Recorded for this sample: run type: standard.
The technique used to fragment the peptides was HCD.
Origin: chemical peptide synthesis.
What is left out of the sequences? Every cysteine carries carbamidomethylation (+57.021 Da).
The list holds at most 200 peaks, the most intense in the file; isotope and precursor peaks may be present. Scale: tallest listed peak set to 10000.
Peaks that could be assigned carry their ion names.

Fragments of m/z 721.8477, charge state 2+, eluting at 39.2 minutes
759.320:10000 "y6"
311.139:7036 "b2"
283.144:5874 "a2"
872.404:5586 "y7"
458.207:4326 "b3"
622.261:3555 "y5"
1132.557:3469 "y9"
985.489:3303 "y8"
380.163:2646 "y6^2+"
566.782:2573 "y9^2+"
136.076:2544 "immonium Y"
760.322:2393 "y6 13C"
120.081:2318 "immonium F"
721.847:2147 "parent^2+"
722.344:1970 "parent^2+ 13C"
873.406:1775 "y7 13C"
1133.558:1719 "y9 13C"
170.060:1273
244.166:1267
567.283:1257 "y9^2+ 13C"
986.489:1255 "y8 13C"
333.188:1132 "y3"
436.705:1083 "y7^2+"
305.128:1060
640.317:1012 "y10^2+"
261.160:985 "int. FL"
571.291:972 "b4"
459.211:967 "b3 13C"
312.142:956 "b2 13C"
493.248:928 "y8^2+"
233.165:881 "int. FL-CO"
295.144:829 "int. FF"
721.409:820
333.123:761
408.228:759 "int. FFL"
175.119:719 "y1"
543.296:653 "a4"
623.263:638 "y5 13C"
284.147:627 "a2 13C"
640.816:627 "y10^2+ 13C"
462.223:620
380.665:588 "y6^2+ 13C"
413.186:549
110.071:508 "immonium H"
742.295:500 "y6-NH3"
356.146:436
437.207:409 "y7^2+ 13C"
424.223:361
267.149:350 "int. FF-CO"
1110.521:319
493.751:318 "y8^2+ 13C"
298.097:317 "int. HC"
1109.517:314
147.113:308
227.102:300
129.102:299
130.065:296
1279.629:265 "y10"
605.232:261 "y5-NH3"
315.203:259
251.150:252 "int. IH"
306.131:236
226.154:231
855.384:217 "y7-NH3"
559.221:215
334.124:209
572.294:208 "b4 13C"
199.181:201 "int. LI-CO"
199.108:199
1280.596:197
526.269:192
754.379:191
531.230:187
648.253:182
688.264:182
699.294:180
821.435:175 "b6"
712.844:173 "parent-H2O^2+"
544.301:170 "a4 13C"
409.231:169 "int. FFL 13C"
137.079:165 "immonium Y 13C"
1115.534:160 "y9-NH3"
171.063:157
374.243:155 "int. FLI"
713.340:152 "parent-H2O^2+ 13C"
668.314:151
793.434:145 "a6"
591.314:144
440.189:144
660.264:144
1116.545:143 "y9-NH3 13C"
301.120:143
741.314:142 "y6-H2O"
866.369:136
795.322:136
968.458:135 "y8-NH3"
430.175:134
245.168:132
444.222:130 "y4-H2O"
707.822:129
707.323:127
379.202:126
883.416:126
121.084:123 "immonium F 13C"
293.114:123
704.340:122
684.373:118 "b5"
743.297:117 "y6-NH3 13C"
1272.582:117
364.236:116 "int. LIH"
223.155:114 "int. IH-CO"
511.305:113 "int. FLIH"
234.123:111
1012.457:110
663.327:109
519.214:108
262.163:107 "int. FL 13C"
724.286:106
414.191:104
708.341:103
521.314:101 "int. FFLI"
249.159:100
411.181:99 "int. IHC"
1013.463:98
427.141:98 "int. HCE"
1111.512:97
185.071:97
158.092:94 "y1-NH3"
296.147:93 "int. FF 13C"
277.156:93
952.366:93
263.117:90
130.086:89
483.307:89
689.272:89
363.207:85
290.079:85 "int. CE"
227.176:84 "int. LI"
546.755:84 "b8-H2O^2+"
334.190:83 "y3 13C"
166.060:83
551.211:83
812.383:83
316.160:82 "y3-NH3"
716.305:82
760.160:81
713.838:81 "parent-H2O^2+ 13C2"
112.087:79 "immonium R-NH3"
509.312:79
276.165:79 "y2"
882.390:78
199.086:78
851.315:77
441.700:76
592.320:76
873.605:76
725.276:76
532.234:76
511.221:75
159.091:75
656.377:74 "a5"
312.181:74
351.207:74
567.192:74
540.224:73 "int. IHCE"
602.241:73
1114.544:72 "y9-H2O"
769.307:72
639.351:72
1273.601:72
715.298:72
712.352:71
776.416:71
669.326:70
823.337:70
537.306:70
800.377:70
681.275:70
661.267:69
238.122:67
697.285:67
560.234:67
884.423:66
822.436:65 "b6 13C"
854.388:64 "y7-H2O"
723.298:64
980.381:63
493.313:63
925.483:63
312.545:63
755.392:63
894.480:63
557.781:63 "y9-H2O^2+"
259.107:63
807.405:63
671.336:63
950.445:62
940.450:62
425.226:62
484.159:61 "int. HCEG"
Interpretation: YFFLIHCEGTR
Chance of being right: 99%
Theoretical neutral mass: 1441.6813 Da | Precursor mass error: -0.3 ppm | Matched intensity: 82% | Order not shown by the fragments: C7-E8